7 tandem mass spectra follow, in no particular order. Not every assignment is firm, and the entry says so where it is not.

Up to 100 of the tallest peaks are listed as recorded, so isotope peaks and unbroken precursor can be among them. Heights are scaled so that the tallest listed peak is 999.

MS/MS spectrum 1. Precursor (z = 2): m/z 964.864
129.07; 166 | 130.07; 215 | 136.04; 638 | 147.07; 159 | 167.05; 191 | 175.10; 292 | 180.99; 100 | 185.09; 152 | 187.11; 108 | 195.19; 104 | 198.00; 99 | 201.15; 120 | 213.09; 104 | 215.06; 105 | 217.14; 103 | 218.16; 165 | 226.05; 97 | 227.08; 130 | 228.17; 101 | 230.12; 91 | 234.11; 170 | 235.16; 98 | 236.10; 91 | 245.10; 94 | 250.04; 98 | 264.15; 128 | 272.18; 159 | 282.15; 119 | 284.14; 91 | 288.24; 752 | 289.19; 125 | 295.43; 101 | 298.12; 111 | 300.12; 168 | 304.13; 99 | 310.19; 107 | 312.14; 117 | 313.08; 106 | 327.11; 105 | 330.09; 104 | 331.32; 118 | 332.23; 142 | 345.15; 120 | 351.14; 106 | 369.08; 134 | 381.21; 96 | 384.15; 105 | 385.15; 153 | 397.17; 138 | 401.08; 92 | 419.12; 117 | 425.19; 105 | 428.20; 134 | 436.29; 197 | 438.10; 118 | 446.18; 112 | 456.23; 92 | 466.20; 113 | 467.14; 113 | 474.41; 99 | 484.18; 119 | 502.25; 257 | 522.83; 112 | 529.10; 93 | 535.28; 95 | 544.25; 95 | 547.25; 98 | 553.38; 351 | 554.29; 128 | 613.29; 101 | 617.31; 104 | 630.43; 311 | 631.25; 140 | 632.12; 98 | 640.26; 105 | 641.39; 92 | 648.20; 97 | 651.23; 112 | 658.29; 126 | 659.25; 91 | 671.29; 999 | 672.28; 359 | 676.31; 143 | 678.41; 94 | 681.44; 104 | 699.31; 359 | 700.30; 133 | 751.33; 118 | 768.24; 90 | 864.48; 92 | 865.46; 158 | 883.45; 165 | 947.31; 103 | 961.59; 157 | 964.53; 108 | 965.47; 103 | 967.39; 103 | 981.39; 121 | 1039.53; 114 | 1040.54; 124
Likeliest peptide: no reliable match

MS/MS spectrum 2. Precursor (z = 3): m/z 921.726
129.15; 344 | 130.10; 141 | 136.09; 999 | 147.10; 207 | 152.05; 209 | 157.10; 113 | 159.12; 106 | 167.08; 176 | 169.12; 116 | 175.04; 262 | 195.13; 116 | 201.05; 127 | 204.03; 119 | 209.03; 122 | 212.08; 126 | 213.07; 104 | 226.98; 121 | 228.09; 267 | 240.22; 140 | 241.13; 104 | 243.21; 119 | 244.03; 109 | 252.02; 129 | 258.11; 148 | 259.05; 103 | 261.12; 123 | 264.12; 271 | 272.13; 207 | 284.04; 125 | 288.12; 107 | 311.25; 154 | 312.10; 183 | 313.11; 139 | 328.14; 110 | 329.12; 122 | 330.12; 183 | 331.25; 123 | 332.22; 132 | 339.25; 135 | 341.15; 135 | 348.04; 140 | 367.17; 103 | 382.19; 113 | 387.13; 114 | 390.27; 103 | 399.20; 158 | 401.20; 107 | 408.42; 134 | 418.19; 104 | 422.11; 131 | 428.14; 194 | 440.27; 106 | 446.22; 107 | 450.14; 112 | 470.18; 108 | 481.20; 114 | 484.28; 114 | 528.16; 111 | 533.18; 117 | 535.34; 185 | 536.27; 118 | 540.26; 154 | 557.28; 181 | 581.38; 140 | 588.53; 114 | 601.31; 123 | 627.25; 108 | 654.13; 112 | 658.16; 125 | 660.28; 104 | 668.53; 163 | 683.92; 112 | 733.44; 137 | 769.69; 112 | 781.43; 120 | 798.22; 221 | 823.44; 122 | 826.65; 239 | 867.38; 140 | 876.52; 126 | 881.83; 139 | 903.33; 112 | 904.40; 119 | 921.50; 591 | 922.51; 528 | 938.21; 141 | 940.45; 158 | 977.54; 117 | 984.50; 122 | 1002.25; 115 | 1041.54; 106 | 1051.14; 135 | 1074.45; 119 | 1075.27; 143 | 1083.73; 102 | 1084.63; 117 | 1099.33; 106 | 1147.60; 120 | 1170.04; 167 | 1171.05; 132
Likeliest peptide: none found

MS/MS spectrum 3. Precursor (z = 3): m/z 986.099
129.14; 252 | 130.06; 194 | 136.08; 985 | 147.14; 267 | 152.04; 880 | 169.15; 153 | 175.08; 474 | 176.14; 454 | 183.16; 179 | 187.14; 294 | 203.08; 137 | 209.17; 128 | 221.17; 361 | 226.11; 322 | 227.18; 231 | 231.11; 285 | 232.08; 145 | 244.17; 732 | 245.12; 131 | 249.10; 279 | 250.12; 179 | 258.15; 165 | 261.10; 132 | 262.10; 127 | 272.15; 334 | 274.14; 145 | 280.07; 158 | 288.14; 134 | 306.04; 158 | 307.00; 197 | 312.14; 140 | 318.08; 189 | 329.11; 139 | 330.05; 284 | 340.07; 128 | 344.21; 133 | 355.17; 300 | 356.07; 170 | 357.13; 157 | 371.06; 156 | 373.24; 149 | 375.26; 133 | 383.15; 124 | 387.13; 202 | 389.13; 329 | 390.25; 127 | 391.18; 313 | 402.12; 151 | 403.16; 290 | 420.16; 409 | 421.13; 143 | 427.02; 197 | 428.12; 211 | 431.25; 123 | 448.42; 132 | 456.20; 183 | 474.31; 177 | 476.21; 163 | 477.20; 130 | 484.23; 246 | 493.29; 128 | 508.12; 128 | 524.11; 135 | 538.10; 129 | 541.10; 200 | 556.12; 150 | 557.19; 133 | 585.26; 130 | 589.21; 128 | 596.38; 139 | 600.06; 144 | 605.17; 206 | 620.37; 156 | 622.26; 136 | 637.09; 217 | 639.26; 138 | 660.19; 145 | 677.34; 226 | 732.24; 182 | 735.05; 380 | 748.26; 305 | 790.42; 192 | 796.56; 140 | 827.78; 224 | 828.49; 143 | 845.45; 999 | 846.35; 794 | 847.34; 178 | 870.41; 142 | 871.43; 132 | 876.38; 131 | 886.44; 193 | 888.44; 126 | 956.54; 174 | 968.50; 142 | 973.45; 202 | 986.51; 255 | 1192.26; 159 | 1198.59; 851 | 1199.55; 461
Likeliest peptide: no reliable match

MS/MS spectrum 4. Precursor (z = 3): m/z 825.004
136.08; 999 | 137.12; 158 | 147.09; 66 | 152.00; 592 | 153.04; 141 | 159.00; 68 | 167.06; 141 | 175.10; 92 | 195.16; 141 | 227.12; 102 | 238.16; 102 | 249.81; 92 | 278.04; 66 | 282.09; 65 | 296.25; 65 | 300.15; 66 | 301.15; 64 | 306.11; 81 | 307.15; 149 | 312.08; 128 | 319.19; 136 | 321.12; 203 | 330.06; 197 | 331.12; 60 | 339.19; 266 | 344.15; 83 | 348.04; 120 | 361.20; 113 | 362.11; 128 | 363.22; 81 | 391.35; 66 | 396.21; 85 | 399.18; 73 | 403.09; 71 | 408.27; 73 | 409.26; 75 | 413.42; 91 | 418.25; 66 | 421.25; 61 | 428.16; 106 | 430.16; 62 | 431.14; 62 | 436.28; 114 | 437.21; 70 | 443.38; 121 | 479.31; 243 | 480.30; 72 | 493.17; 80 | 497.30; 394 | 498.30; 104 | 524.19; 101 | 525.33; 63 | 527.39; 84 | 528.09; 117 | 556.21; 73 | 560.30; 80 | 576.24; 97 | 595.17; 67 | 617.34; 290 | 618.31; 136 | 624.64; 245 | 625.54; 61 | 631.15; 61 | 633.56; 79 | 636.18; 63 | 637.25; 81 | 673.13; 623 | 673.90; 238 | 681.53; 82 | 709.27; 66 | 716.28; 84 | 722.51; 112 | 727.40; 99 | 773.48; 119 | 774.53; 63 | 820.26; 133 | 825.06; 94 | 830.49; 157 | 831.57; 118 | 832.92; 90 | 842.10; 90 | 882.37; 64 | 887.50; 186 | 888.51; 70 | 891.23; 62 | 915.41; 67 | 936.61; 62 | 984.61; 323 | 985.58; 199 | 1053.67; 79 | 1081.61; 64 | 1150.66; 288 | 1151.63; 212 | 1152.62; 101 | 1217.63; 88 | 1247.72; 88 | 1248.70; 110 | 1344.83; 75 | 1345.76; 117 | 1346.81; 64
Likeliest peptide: AS(ph)PTGTPGTT(ph)PPPS(ph)PGGGVGGAAWR [0.25]; alternatively ASPTGT(ph)PGTT(ph)PPPS(ph)PGGGVGGAAWR [0.20]; alternatively ASPT(ph)GTPGTT(ph)PPPS(ph)PGGGVGGAAWR [0.15]; alternatively AS(ph)PTGTPGT(ph)TPPPS(ph)PGGGVGGAAWR [0.10]
Labelled peaks under the best match: Imm-W 159.00, y1 175.10, b3-98 238.16, b4-98 339.19, y2 361.20, b5-98 396.21, b4 437.21, b6-98 497.30, b6-98 13C 498.30, y12-98(2+) 527.39, y5 560.30, b6 595.17, y6 617.34, y6 13C 618.31, y14-98(2+) or y13(2+) 624.64, y15-98(2+) or y14(2+) 673.13, y8 773.48, y8 13C 774.53, y9 830.49, y10 887.50, y10 13C 888.51, y11 984.61, y11 13C 985.58, y12-98 1053.67, y13-98 1150.66, y14-98 1247.72, y13 1248.70, y15-98 1344.83, y14 1345.76, y14 13C 1346.81

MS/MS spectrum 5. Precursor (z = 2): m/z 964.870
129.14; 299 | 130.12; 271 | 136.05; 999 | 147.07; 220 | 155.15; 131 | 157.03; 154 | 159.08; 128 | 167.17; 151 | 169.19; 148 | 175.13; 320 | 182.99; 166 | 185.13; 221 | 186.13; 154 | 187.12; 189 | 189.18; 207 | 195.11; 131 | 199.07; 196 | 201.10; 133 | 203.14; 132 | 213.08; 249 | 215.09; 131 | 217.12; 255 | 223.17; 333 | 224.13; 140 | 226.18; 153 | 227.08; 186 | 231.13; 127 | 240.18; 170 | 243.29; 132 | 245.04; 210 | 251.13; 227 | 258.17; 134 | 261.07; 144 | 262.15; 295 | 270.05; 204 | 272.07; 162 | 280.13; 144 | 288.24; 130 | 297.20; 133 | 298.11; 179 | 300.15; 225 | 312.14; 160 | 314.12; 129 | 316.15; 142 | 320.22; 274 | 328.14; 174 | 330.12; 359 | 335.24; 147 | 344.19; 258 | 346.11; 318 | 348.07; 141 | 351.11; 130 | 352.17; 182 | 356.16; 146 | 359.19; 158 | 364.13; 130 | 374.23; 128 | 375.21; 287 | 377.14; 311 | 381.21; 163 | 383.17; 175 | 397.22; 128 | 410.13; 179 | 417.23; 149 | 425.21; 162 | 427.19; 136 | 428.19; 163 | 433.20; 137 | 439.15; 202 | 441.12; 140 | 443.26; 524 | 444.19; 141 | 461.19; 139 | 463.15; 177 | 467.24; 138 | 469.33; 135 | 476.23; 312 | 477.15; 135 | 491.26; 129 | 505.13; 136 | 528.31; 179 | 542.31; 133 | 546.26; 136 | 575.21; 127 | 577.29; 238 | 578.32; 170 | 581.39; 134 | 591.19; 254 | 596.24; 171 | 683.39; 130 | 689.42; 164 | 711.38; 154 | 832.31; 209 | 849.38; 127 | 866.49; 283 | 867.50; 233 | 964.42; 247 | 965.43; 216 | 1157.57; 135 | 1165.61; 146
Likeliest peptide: SYS(ph)FEASEEDLDVDDK [0.55]; alternatively SYSFEAS(ph)EEDLDVDDK [0.35]; alternatively S(ph)YSFEASEEDLDVDDK [0.05]
Protein match: Homeobox-containing protein 1 (Hmbox1, Q8BJA3); Organism: Mus musculus
Labelled peaks under the best match: y1-18 129.14, Imm-Y 136.05, y1 147.07, a2 223.17, b2 251.13, y2 262.15, y3-18 359.19, y3 377.14, b4-98 467.24, y4 476.23, y4 13C 477.15, y5 591.19, b5-98 596.24

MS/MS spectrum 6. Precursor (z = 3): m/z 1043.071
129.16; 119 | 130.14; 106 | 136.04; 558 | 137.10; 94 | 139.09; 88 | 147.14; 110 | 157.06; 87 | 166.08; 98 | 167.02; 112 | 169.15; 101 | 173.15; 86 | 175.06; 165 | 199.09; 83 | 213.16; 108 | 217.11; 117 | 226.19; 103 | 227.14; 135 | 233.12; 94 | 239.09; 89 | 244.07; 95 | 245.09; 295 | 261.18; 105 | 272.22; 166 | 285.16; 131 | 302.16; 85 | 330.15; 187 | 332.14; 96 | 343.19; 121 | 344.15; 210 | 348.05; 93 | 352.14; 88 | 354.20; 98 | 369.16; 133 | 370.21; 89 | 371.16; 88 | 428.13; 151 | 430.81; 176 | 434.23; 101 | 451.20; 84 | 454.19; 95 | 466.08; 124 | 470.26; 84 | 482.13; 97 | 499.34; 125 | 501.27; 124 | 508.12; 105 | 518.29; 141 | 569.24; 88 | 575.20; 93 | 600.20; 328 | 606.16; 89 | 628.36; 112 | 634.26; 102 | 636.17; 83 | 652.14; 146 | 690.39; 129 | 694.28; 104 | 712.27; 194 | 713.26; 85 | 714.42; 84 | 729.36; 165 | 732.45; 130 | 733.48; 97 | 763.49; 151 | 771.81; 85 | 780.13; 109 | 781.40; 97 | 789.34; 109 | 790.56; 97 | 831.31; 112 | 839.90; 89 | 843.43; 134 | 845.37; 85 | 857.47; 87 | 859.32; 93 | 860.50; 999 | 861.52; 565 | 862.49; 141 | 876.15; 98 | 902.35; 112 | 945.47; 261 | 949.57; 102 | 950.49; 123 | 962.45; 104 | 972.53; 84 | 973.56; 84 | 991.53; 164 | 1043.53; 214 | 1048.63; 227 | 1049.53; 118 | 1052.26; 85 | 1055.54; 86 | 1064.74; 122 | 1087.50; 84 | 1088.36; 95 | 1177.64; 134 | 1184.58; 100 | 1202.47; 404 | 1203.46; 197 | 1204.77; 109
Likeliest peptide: DEVFHTDQDDPS(ph)SS(ph)DDEGMPYTRPVK [0.45]; alternatively DEVFHTDQDDPS(ph)S(ph)SDDEGMPYTRPVK [0.45]; alternatively DEVFHTDQDDPSS(ph)S(ph)DDEGMPYTRPVK [0.10]
Protein match: WD repeat-containing protein 44 (Wdr44, Q6NVE8); Organism: Mus musculus
Labelled peaks under the best match: y1-18 129.16, Imm-Y 136.04, y1 147.14, a2 217.11, b2 245.09, y3 343.19, b3 344.15, y4 499.34, y5 or a5 600.20, b5 628.36, b6 729.36, y6 763.49, y14(2+) 831.31, y7-17 843.43, y7 860.50, y7 13C 861.52, y8-18 973.56, y8 991.53, y9 1048.63, y9 13C 1049.53, b9 1087.50, y10 1177.64, b10 1202.47, b10 13C 1203.46

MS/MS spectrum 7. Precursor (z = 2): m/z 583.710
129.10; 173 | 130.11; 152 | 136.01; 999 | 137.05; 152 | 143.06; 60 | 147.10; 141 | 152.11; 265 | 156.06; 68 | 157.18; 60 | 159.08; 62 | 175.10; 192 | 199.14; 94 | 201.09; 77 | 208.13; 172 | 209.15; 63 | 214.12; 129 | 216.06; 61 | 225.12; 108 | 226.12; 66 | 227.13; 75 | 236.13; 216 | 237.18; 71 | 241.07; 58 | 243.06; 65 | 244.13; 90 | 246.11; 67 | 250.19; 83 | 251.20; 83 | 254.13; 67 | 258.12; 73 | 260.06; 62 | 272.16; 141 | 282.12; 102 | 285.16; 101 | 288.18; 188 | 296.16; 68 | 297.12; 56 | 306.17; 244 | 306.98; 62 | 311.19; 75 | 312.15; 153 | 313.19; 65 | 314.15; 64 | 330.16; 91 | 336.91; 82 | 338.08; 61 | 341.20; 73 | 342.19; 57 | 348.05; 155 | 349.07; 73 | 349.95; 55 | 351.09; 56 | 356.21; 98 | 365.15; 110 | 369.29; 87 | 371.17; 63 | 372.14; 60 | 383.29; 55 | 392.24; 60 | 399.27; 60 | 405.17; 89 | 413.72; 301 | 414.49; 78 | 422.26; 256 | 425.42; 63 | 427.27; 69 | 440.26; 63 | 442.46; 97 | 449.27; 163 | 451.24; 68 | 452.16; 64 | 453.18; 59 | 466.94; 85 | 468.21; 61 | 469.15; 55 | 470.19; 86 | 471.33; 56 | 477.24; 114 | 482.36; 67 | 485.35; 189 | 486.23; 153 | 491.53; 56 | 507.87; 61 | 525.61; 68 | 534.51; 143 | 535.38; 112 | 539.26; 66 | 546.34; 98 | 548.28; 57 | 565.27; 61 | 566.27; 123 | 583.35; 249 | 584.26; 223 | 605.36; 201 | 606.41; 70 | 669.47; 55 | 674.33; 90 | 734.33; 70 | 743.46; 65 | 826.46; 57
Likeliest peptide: not identified

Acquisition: Organism: Mus musculus. The experiment used Orbitrap Fusion Lumos as its mass spectrometer. Low-resolution MS/MS; allow 0.5 m/z on fragment masses.